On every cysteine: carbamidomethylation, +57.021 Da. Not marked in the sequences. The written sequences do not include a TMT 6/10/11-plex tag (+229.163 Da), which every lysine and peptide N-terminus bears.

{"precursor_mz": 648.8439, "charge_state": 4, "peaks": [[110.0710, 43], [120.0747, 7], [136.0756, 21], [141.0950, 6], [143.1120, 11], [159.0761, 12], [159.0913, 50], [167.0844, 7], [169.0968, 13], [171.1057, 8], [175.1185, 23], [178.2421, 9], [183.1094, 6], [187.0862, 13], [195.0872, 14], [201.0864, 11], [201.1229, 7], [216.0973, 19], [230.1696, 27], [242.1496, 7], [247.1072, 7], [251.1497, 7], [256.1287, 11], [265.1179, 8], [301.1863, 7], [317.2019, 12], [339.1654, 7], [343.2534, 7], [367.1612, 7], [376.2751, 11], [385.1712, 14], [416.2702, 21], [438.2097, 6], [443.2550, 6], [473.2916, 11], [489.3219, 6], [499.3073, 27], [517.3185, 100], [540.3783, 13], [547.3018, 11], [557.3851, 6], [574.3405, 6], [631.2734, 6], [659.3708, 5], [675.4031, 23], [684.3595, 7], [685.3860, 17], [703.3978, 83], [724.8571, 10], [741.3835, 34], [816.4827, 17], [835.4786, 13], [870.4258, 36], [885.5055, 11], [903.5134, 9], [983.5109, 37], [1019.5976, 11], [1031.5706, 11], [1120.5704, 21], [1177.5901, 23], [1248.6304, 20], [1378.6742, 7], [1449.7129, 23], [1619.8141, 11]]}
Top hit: SVTWISAGLAEAGHLEGHCLVR (confident, 99%)
Mods: only the fixed ones; Monoisotopic mass: 2591.3481 Da; Bonds covered: 17 of 21; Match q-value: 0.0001; Organism: Homo sapiens; Order not shown by the fragments: A7-G8, A10-E11, C19-V21
Peak identities:
y1	175.1185
y4	547.3018
y5	684.3595
y6	741.3835
y7	870.4258
y8	983.5109
y9	1120.5704
y10	1177.5901
y11	1248.6304
y13++	724.8571
b1	317.2019
b2	416.2702
b3	517.3185
b4	703.3978
b5	816.4827
b6	903.5134
b8	1031.5706
b3-H2O	499.3073
b4-H2O	685.3860
b6-H2O	885.5055
a3	489.3219
a4	675.4031
internal SA	159.0761
internal GH	195.0872
internal AE	201.0864
internal VT	201.1229
internal SAG	216.0973
internal AGL	242.1496
internal HL	251.1497
imm. H	110.0710
imm. W	159.0913
intact tag	230.1696

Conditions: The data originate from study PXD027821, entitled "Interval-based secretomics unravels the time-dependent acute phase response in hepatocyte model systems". The sample was sourced from Homo sapiens. Secretomes dried, processed by SP3, digested with trypsin/LysC, TMT-labelled, pooled, high-pH reversed-phase fractionated into 8 fractions; nanoLC C18 50 cm, DDA on Q Exactive Plus or Orbitrap Fusion Lumos. Sample conditions: material: secretome (cell culture supernatant). Digestion was done with trypsin.